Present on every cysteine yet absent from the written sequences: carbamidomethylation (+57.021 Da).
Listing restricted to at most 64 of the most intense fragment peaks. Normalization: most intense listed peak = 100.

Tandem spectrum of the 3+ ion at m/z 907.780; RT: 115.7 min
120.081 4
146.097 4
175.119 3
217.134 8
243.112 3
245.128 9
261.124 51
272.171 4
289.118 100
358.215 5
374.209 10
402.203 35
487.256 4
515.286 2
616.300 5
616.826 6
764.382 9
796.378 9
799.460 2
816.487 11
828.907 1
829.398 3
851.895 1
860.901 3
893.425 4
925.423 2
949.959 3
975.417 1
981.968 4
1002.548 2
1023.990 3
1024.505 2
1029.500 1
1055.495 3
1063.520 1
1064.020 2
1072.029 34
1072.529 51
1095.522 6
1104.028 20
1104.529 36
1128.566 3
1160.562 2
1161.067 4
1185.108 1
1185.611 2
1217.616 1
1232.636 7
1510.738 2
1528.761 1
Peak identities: 175.119 [y1+], 272.171 [y2+], 816.487 [y6+], 1002.548 [y8+], 1232.636 [y10+], 616.826 [y10++], 796.378 [y13++], 860.901 [y14++], 925.423 [y15++], 981.968 [y16++], 1055.495 [y17++], 1104.028 [y18++], 1160.562 [y19++], 289.118 [b2+], 402.203 [b3+], 515.286 [b4+], 799.460 [y6-NH3+], 764.382 [y13-CH4SO++], 828.907 [y14-CH4SO++], 851.895 [y14-H2O++], 893.425 [y15-CH4SO++], 949.959 [y16-CH4SO++], 1072.029 [y18-CH4SO++], 1095.522 [y18-NH3++], 1128.566 [y19-CH4SO++], 261.124 [a2+], 374.209 [a3+], 217.134 [int(PF-CO)], 245.128 [int(PF)], 358.215 [int(LPF)], 487.256 [int(PFLE)], 616.300 [int(PFLEE)], 120.081 [imm F], 1072.529 [y18-CH4SO++ M+1], 1104.529 [y18++ M+1], 1161.067 [y19++ M+1]
Sequences that fit: {"[+26.0157]-DFLLPFLEEPM[+15.9949]DTEADLQFRPR": "more likely than not, 80%", "something unlisted": "less likely, 20%"}
Precursor neutral mass: 2720.318 Da

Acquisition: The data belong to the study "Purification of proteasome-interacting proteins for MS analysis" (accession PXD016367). The sample under study is from Homo sapiens. Recorded for this sample: strain: HCT116; material: cells; genotype: PSMD6-EGFP-3xFLAG knock-in (homozygous); treatment: formaldehyde cross-linking 0.2%; extract: anti-FLAG pull-down, FLAG peptide elution. Digestion of the proteins employed trypsin. Instrument used: Q Exactive. Fragmentation used: HCD.